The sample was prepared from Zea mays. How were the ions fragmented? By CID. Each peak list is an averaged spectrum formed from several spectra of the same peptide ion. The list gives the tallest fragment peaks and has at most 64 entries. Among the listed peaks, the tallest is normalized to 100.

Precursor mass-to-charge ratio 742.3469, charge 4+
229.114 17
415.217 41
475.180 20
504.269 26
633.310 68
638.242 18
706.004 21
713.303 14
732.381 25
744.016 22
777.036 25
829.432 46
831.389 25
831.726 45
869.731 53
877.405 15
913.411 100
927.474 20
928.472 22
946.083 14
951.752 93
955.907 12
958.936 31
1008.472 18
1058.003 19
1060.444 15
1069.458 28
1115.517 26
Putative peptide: LDMDYVDVVYC(cam)HRPDASTPVEETVR - 0.99
Mods: carbamidomethylation on C11
Chemical formula: C127H196N34O44S2
Monoisotopic mass: 2965.3586 Da
Explained intensity: 90%
Bonds covered: 14 of 24
Residues whose order the peaks leave open: C11-T18, E22-R25
Ions assigned:
504.269 → y4
633.310 → y5
732.381 → y6
829.432 → y7
415.217 → y7++
877.405 → y15++
958.936 → y16++
1008.472 → y17++
1058.003 → y18++
1115.517 → y19++
744.016 → y19+++
777.036 → y20+++
831.389 → y21+++
869.731 → y22+++
913.411 → y23+++
951.752 → y24+++
229.114 → b2
475.180 → b4
638.242 → b5
1069.458 → b18++
713.303 → b18+++
1060.444 → b18-H2O++
831.726 → y21+++ iso1